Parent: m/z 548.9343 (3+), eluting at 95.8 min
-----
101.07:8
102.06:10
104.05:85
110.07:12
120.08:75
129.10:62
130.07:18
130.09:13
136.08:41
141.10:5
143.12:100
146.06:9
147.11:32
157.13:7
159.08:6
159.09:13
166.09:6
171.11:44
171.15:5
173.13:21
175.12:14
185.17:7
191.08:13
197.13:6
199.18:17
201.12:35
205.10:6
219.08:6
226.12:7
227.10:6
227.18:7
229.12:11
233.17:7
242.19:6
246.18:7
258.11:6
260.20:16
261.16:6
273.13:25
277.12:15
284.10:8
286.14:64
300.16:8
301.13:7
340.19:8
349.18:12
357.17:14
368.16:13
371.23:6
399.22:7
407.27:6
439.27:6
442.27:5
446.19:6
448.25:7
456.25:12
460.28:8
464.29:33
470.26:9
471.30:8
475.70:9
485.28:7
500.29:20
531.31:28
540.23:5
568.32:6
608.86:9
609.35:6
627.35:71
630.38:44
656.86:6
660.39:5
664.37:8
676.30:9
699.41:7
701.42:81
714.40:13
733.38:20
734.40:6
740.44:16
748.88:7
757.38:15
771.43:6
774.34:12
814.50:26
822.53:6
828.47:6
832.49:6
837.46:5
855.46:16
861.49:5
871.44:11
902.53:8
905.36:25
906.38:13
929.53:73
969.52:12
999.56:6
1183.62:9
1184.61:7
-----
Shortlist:
1. MSDKDVNDLYGFLK	0.99
Modifications: none
Calculated mass: 1643.7865 Da
Precursor error: -3.3 ppm
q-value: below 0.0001
Neutral mass: 1643.781 Da
Peak identities:
m/z 104.05: Imm-M
m/z 120.08: Imm-F
m/z 129.10: y1-H2O
m/z 130.09: y1-NH3
m/z 136.08: Imm-Y
m/z 147.11: y1
m/z 191.08: a2
m/z 219.08: b2
m/z 242.19: y2-H2O
m/z 260.20: y2
m/z 407.27: y3
m/z 446.19: internal SDKD
m/z 464.29: y4
m/z 627.35: y5
m/z 676.30: b6
m/z 740.44: y6
m/z 748.88: y13-NH3^2
m/z 757.38: y13^2
m/z 837.46: y7-H2O
m/z 855.46: y7
m/z 905.36: b8
m/z 969.52: y8
m/z 1183.62: y10

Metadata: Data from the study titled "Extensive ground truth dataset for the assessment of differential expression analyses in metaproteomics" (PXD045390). Digest: trypsin. Instrument = Orbitrap Exploris 480; fragmentation = HCD.